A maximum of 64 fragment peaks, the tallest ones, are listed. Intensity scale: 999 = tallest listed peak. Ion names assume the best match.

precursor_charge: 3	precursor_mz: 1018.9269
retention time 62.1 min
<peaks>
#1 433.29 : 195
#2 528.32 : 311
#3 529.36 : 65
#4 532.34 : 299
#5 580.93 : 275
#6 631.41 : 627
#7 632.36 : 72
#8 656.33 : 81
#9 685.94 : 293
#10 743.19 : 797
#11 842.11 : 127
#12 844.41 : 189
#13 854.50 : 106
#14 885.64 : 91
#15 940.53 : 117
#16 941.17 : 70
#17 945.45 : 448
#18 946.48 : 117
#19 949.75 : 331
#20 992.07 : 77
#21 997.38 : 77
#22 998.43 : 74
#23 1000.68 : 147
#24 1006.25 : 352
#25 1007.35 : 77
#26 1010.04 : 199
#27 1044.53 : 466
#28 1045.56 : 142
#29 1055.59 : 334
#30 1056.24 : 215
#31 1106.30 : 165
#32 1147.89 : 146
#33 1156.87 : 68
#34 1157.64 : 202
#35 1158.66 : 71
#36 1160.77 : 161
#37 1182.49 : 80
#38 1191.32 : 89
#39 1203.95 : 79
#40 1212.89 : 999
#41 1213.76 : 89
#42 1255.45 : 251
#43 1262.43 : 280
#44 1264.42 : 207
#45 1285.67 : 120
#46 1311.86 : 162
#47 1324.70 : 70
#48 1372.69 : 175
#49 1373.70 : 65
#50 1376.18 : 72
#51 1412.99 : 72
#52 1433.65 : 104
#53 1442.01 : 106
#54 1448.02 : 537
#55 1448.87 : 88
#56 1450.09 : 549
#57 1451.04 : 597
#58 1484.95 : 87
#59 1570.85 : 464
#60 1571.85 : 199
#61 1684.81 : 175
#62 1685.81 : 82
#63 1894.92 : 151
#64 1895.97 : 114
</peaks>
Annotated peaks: {"528.32": "y4", "656.33": "y5 +Q", "844.41": "y7 +TS", "945.45": "y8 +T", "1044.53": "y9 +V", "1157.64": "y10 +I", "1285.67": "y11 +Q", "1372.69": "y12 +S", "1570.85": "y14 +PT", "1684.81": "y15 +N", "1894.92": "y17 +PI", "1212.89": "y19++ +PK[TMTpro]", "1262.43": "y20++ +V", "1311.86": "y21++ +V", "433.29": "b1 +[TMTpro]-Q", "532.34": "b2 +V", "631.41": "b3 +V", "1160.77": "b5 +PK[TMTpro]", "580.93": "b5++", "685.94": "b7++ +PI", "1484.95": "b8 +N", "885.64": "b11++ +PTS", "949.75": "b12++ +Q", "1006.25": "b13++ +I", "1055.59": "b14++ +V", "1106.30": "b15++ +T", "1156.87": "b16++ +T", "1264.42": "b18++ +SQ", "940.53": "b12-H2O++", "1147.89": "b16-H2O++", "1191.32": "b17-H2O++", "1255.45": "b18-H2O++", "743.19": "b8++ or y6", "842.11": "b10++ or y20+++", "529.36": "y4 isotope", "632.36": "b3 isotope", "946.48": "y8 isotope", "1045.56": "y9 isotope", "1158.66": "y10 isotope", "1373.70": "y12 isotope", "1571.85": "y14 isotope", "1685.81": "y15 isotope", "1895.97": "y17 isotope"}
Candidates:
- [TMTpro]-QVVPK[TMTpro]PINPTSQIVTTSQPQQR (99%)
Mods: a TMTpro tag on the N-terminus and a TMTpro tag on K5
Formula: C122[13C]14H230N34[15N]4O40
Theoretical neutral mass: 3053.7483 Da
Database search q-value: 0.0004
Protein match: Protein lin-54 homolog (LIN54, Q6MZP7)
Residues: 414-435
Protein's organism: Homo sapiens

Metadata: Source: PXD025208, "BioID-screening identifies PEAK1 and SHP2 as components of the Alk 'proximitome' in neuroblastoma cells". The sample material stems from Homo sapiens. Conditions of this sample: strain: neuroblastoma cell line expressing inducible ALK-BirA*; material: cells; extract: streptavidin pull-down of biotinylated proteins. The protein sample was treated with trypsin for digestion. MS2 spectra: CID, acquired on Orbitrap Fusion Lumos. Fragment masses are of low resolution, good to about 0.5 m/z.